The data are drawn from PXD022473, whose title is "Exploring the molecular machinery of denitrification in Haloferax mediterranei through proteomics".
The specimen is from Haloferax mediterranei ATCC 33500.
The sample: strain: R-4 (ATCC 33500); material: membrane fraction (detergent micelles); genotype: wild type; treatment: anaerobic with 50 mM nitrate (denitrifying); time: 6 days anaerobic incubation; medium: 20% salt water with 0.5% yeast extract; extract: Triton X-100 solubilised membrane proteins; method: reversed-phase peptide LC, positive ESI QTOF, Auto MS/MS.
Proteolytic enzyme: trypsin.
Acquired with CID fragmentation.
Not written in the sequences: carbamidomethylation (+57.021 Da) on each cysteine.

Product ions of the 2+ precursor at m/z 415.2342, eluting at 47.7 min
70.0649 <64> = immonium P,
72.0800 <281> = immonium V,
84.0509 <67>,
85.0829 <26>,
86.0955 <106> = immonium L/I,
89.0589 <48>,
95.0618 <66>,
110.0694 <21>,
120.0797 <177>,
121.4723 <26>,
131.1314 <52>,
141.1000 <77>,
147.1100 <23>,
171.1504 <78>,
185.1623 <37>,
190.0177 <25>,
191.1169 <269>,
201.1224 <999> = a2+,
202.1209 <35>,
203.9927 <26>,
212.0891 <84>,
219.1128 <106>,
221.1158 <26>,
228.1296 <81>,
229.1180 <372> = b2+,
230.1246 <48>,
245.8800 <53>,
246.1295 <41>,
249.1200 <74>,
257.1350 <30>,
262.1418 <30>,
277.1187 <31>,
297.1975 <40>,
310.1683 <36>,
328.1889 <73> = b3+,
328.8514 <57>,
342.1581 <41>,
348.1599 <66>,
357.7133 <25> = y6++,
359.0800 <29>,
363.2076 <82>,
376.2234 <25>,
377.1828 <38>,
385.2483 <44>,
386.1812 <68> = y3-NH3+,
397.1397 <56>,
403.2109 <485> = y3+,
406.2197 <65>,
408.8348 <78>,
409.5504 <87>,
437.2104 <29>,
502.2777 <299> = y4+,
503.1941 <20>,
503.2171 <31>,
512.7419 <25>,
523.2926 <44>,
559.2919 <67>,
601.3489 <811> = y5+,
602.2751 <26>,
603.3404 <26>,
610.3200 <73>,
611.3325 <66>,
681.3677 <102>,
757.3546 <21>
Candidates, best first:
1. DIVVPMR: 85%
PTMs: none | Chemical formula: C36H64N10O10S | Theoretical neutral mass: 828.4528 Da | Mass error: +1.3 ppm | Intensity explained: 55% | Cleavages seen: 4 of 6 | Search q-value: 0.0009 | Source protein: DUF7315 domain-containing protein (HFX_0810, I3R2S2) | Protein's organism: Haloferax mediterranei | Neutral mass: 828.454 Da